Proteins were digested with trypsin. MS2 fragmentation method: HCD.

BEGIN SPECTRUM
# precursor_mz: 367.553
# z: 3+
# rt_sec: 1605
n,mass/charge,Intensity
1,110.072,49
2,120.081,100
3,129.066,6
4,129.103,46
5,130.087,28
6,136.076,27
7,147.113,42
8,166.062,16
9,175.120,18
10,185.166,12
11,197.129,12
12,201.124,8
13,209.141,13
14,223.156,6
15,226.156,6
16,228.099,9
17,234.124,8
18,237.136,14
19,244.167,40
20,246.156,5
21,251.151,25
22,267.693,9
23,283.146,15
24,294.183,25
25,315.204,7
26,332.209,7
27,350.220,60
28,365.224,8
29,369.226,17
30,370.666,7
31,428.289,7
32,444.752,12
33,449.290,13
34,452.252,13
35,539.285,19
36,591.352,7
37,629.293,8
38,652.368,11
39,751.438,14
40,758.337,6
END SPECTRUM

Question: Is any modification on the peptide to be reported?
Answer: Modifications to report: none.

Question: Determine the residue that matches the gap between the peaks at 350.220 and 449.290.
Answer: Gap of 99.070 observed, consistent with residue mass 99.068 for valine (V).

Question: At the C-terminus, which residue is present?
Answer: Residue: lysine (K).

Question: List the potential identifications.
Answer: VIHVISSAFK
Match confidence: 99%

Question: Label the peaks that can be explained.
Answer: 147.113 [y1]; 294.183 [y2]; 365.224 [y3]; 452.252 [y4]; 539.285 [y5]; 652.368 [y6]; 751.438 [y7]; 251.151 [y7^3+]; 444.752 [y8^2+]; 350.220 [b3]; 449.290 [b4]; 129.103 [y1-H2O]; 130.087 [y1-NH3]; 332.209 [b3-H2O]; 185.166 [a2]; 201.124 [internal IS]; 209.141 [internal HV-CO]; 237.136 [internal HV]; 110.072 [imm(H)]; 120.081 [imm(F)]